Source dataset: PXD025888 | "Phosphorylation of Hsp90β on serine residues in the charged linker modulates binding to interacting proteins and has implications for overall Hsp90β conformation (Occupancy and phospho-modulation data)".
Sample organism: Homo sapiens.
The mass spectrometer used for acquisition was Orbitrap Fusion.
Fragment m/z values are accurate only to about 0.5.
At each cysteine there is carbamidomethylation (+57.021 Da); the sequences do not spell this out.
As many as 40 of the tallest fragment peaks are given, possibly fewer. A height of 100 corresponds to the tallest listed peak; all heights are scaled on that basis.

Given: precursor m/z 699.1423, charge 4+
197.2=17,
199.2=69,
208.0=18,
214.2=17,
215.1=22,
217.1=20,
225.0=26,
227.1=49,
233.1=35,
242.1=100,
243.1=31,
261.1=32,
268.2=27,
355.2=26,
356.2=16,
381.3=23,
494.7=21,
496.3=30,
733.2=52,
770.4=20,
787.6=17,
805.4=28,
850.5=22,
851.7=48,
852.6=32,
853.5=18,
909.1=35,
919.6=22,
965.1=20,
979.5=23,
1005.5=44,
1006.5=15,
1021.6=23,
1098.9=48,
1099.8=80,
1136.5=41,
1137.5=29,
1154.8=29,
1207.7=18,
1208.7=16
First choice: LQLLEPFDK(+8.01)WDGK(+8.01)DLEDLQILIK(+8.01) (almost certain, 99%)
Matched intensity: 38%
Bond coverage: 9 of 22
Protein: Aconitate hydratase, mitochondrial (ACO2, Q99798)
Position in protein: 565-587
Species: Homo sapiens
Precursor neutral mass: 2792.540 Da
Residues whose order the peaks leave open: L1-Q2, L4-E5, P6-D8, K9-K13, D14-L15, D17-I20, I22-K23
Fragment annotation: 214.2 (a2), 225.0 (b2-NH3), 242.1 (b2), 268.2 (y2), 355.2 (b3), 381.3 (y3), 733.2 (y18^3), 805.4 (b20^3), 850.5 (y7), 919.6 (y15^2), 979.5 (y8), 1098.9 (y18^2), 1154.8 (y19-H2O^2), 1207.7 (y10), 1208.7 (y10 iso1)